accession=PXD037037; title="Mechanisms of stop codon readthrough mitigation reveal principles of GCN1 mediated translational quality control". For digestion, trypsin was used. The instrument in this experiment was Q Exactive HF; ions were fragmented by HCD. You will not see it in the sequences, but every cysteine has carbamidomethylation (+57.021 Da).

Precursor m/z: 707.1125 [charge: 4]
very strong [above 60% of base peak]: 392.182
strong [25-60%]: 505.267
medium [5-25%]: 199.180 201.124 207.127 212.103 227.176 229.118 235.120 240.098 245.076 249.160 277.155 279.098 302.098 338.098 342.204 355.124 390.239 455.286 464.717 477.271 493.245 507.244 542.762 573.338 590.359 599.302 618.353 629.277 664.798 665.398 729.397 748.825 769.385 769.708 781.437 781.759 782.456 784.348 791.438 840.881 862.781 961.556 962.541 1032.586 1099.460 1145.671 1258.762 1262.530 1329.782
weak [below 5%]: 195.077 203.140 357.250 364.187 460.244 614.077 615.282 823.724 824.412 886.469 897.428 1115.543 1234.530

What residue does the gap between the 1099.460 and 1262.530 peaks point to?
Peak-to-peak difference 163.070; matches tyrosine (Y), residue mass 163.063.

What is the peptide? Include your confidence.
1) (pyro)-QQDEGVSDRTYPHAIIAGIDRYPLK (0.99)

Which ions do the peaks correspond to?
a2 212.103
b2 240.098
int. DEG 302.098
b3-NH3 338.098
b3 355.124
y3 357.250
y10++ 573.338
y12++ 665.398
y19+++ 729.397
b13++ 748.825
b21+++ 769.385
y21+++ 781.437
y14++ 782.456
b14++ 784.348
y6 791.438
b22+++ 823.724
b15++ 840.881
y23+++ 862.781
b16++ 897.428
y8 961.556
y9 1032.586
b10 1099.460
y10 1145.671
a11 1234.530
y11 1258.762
b11 1262.530
y12 1329.782

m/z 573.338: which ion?
For m/z 573.338, the assignment is y10++: the last 10 residues (IAGIDRYPLK), charge 2+.

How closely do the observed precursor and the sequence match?
Expected m/z 707.1109; deviation +2.3 ppm.

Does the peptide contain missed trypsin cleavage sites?
2 in total, after R9 and R21.